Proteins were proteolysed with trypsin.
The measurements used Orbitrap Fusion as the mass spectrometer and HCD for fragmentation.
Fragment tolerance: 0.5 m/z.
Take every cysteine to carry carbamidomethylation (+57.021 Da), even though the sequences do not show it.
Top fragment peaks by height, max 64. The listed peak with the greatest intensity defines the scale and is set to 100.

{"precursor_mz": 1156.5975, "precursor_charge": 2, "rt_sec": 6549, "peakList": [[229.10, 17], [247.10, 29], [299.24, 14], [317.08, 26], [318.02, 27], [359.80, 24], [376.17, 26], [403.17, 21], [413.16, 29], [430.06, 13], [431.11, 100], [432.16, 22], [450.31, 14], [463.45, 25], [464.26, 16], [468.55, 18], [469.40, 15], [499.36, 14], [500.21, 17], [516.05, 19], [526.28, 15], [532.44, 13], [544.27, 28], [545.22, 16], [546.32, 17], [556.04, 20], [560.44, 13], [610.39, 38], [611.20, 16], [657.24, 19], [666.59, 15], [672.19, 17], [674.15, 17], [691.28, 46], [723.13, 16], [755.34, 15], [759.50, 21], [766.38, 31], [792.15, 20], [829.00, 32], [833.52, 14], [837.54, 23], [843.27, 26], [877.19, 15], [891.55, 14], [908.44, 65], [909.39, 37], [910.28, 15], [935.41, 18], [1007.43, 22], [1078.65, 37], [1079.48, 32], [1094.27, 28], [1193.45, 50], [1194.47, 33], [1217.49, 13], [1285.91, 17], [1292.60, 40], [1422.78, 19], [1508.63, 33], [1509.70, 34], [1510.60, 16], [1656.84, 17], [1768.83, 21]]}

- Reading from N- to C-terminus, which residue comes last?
  Lysine, i.e. K.

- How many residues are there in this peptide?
  The peptide has 22 residues.

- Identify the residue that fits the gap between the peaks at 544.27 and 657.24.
  The step is 112.97; leucine or isoleucine (L/I) has residue mass 113.08 and matches it.

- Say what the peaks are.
  463.45 (y4), 610.39 (y5), 766.38 (y7), 837.54 (y8), 908.44 (y9), 1007.43 (y10), 1078.65 (y11), 1193.45 (y12), 1292.60 (y13), 1508.63 (y15), 1768.83 (y17), 229.10 (b2), 431.11 (b4), 544.27 (b5), 657.24 (b6), 891.55 (b8), 413.16 (b4-H2O), 526.28 (b5-H2O), 403.17 (a4), 432.16 (b4 M+1), 611.20 (y5 M+1), 909.39 (y9 M+1), 1079.48 (y11 M+1), 1194.47 (y12 M+1), 1509.70 (y15 M+1)

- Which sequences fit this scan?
  LDMAILFSEVDAVAAGVFTTNK
P(correct): 99%

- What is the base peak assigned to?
  The ion b4 gives the peak at m/z 431.11; it corresponds to the first 4 residues (LDMA), charge 1+.

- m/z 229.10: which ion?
  The peak at m/z 229.10 is b2: the first 2 residues (LD), charge 1+.

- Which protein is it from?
  Arginine biosynthesis bifunctional protein ArgJ (argJ, D6GTX8), residues 35 to 56.

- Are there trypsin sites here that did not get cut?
  Missed cleavages: none.